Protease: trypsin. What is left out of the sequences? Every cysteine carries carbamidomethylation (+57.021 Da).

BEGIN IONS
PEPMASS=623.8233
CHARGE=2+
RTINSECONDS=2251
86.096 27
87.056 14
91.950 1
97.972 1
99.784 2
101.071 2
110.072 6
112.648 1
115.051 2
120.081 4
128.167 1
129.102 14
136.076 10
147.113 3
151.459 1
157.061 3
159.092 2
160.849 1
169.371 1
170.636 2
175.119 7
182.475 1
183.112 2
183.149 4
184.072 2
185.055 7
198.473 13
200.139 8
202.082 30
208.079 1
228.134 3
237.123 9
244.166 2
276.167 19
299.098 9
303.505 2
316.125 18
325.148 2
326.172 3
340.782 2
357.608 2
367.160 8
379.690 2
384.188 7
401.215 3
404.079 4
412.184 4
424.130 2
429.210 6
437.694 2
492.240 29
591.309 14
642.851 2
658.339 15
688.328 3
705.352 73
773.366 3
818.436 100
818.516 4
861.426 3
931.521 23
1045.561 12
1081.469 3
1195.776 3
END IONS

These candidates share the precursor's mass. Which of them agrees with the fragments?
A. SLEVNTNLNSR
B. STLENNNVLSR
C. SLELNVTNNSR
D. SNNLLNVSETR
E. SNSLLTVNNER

D, SNNLLNVSETR. Matched b and y ions stand at 1 for A, 1 for B, 1 for C, 11 for D and 3 for E.

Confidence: almost certain
Peak annotations:
m/z 175.119: y1 +R
m/z 276.167: y2 +T
m/z 492.240: y4 +SE
m/z 591.309: y5 +V
m/z 705.352: y6 +N
m/z 818.436: y7 +L
m/z 931.521: y8 +L
m/z 1045.561: y9 +N
m/z 202.082: b2 +SN
m/z 316.125: b3 +N
m/z 429.210: b4 +L
m/z 688.328: y6-NH3
m/z 184.072: b2-H2O
m/z 185.055: b2-NH3
m/z 299.098: b3-NH3
m/z 412.184: b4-NH3
m/z 401.215: a4
m/z 200.139: int(NL-CO)
m/z 228.134: int(NL)
m/z 86.096: immonium L/I
m/z 87.056: immonium N